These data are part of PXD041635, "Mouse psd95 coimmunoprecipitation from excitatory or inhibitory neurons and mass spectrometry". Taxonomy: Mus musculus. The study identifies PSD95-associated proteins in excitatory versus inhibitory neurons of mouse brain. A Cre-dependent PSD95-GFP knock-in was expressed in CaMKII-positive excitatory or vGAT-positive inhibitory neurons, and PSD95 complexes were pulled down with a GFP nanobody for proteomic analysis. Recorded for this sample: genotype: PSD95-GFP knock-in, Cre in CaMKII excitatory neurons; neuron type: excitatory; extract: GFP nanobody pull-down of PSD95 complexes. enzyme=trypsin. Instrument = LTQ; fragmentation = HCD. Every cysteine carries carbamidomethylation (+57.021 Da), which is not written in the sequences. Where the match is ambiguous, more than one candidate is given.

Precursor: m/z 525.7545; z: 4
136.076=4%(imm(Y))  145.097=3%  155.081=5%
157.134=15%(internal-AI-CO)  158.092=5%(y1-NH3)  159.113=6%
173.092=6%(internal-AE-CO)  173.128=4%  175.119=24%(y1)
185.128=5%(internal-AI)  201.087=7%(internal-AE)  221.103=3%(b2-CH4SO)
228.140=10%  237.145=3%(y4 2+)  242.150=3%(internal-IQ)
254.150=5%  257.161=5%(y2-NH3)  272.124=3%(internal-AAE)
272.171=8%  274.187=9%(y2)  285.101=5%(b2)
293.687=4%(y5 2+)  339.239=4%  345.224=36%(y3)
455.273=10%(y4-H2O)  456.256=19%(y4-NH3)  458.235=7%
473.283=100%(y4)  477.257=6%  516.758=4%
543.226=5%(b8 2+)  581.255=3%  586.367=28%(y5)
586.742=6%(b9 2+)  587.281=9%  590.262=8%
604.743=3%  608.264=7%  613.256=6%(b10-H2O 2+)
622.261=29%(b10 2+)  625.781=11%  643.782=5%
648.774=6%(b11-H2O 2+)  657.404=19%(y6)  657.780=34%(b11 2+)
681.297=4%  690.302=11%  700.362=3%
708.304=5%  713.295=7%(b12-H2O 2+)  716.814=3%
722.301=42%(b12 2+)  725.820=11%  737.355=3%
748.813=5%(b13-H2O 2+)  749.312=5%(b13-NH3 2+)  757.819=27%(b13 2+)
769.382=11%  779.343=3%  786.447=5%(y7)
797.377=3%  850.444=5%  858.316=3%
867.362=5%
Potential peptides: {"HM[Oxidation]EKHNYESAAEAIQAVR": 0.99}
Formula: C88H138N28O30S
Monoisotopic mass: 2098.9854 Da
Precursor error: +1.6 ppm
Intensity explained: 73%
Backbone bonds with an ion: 11 of 17
Protein's organism: Mus musculus
Observed mass: 2098.989 Da
Order not fixed by the main ion series: H1-M2, E3-E8